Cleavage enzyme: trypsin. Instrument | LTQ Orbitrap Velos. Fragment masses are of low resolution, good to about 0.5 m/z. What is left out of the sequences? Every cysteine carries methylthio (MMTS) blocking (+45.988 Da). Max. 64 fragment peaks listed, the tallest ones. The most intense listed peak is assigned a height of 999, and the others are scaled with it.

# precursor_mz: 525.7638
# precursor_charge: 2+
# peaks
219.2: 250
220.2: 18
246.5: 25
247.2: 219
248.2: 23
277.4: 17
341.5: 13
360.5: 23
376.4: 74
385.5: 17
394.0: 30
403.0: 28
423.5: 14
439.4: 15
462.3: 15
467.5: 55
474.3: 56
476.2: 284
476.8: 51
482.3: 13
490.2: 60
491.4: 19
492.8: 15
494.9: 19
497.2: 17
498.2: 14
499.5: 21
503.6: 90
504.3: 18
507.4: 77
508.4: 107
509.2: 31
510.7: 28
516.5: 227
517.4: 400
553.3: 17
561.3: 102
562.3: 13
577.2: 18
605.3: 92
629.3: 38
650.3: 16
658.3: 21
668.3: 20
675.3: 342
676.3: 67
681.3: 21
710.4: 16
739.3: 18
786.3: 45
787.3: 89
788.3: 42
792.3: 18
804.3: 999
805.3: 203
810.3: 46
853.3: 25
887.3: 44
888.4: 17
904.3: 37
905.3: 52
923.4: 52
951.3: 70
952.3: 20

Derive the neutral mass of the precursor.
The value is 1049.513 Da, the product of (m/z − 1.00728) and 2.

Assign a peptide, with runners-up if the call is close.
#1 VFENSNNVK 0.99

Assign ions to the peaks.
a2 219.2
b2 247.2
y4 474.3
y8++ 476.2
b4 490.2
b4 isotope 491.4
prec-H2O++ 516.5
y5 561.3
y5 isotope 562.3
y6-NH3 658.3
y6 675.3
y6 isotope 676.3
y7-H2O 786.3
b7-H2O or y7-NH3 787.3
y7 804.3
b8-NH3 887.3
b8-NH3 isotope 888.4
b8 904.3
y8 951.3
y8 isotope 952.3